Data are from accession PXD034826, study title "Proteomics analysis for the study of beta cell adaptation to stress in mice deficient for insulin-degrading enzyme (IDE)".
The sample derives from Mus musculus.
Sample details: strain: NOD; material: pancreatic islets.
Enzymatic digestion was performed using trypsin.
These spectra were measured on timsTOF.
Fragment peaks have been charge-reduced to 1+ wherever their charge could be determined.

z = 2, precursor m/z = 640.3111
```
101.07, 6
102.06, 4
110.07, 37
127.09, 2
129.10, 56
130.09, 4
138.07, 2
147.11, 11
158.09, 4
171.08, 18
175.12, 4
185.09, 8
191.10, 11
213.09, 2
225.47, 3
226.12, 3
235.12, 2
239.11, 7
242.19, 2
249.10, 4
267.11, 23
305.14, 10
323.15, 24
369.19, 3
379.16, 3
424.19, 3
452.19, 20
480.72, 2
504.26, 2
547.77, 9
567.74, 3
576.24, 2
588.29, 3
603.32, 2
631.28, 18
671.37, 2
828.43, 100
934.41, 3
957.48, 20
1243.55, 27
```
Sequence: NAHEPQVTGGNR
Assignment confidence: 99%
Mods: none; Formula: C51H82N20O19; Theoretical neutral mass: 1278.6065 Da; Explained intensity: 60%; Backbone bonds with an ion: 6 of 11; Protein match: Glutamate-rich protein 5 (Erich5, Q8K0S2); Location: 279-290; Precursor neutral mass: 1278.608 Da; Order not fixed by the main ion series: N1-A2, P5-Q6, T8-N11
Fragment ions: 828.43 y8, 110.07 immonium H, 323.15 b3, 267.11 internal HE, 452.19 b4, 957.48 y9, 305.14 b3-H2O, 547.77 y10++, 239.11 internal HE-CO, 101.07 immonium Q, 102.06 immonium E, 175.12 y1, 249.10 internal HE-H2O, 158.09 a2, 226.12 internal PQ, 424.19 a4, 504.26 y5, 603.32 y6